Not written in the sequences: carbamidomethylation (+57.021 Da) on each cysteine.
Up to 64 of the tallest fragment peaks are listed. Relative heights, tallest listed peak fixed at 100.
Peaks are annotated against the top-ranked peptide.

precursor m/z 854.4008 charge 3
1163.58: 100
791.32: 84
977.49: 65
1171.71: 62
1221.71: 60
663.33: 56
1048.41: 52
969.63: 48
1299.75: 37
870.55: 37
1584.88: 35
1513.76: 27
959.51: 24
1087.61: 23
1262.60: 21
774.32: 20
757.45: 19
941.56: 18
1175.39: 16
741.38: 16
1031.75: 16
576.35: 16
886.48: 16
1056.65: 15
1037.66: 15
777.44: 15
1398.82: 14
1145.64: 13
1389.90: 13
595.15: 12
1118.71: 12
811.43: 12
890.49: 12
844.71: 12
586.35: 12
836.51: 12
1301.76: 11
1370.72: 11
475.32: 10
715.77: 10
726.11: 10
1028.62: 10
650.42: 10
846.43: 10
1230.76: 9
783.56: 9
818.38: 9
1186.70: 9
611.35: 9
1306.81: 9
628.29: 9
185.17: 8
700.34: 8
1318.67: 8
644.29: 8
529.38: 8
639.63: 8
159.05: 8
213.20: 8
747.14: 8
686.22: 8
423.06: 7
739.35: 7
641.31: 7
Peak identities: immonium W 159.05, a2 185.17, b2 213.20, y4 475.32, y5 576.35, b11^2 586.35, b12-H2O^2 641.31, b12^2 650.42, y6 663.33, b13^2 700.34, b7 or y19^3 741.38, b14^2 757.45, y7-NH3 774.32, y7 791.32, y15^2 846.43, b8 870.55, y8-H2O 959.51, b9 969.63, y8 977.49, a10 1028.62, y9 1048.41, b10 1056.65, y10-H2O 1145.64, y10 1163.58, b11 1171.71, y21^2 1175.39, y11 1262.60, b12 1299.75, b13 1398.82, b14 1513.76, b15 1584.88
Interpretation: LVAGRDEEVSDQVDAWQSTNEGR
Match probability: 0.99
Close rivals: none found
Mods: none
Formula: C105H165N33O42
Monoisotopic mass: 2560.1790 Da
Precursor mass error: +0.6 ppm
Explained intensity: 68%
Bond coverage: 13 of 22
Precursor neutral mass: 2560.181 Da

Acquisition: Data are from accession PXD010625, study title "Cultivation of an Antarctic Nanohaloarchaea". Sample conditions: run type: fraction series; organism: Candidatus Nanohaloarchaeum antarcticus with Halorubrum lacusprofundi (enrichment co-culture); material: cells (whole cell protein extract); extract: SDS-PAGE gel slice, in-gel trypsin digest; fraction: gel slice 175-315 kDa. The proteins had been digested by trypsin. Instrument | Orbitrap Fusion Lumos. Fragments were measured at unit resolution, so match them within 0.5 m/z.